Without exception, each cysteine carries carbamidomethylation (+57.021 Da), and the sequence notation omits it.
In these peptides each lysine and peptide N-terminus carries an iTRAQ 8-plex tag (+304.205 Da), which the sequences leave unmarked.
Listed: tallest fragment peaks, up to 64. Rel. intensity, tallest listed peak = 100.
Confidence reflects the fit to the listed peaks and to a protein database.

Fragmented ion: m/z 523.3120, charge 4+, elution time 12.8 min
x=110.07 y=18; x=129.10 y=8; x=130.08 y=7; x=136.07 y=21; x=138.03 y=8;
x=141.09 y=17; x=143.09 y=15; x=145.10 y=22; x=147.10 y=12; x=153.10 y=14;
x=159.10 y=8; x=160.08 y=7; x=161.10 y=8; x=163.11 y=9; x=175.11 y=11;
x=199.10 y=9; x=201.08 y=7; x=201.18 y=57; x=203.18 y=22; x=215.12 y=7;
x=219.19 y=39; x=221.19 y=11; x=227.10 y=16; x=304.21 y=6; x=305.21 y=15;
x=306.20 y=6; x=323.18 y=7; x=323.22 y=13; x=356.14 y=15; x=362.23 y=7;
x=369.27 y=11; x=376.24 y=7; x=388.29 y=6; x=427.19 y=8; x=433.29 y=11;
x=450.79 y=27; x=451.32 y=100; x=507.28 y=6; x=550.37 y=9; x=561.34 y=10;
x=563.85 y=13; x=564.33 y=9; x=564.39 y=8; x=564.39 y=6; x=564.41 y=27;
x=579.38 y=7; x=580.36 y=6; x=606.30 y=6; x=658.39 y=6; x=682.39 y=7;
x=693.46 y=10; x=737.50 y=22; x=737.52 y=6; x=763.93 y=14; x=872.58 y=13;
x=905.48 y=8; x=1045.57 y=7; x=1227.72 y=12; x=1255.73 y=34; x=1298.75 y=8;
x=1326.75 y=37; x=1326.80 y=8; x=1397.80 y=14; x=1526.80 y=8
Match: KYPEEAAELK (confident, 99%)
Monoisotopic mass: 2089.2187 Da | Error: +0.1 ppm | Intensity explained: 31% | Bonds covered: 7 of 9 | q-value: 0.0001 | Measured neutral mass: 2089.219 Da
Peak assignments: 451.32 y1; 1326.75 b6; 1255.73 b5; 450.79 b2^2; 356.14 internal-PEE; 1397.80 b7; 872.58 a2; 1227.72 a5; 369.27 b1^2; 1526.80 b8; 737.52 b1; 564.39 y2

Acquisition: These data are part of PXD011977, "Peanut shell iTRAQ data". organism=Arachis hypogaea. Experimental condition: run type: fraction series; material: shell; extract: high-pH reversed-phase peptide fraction; itraq channels: mixed treatment conditions. Protease used: trypsin. MS/MS acquired on TripleTOF 5600.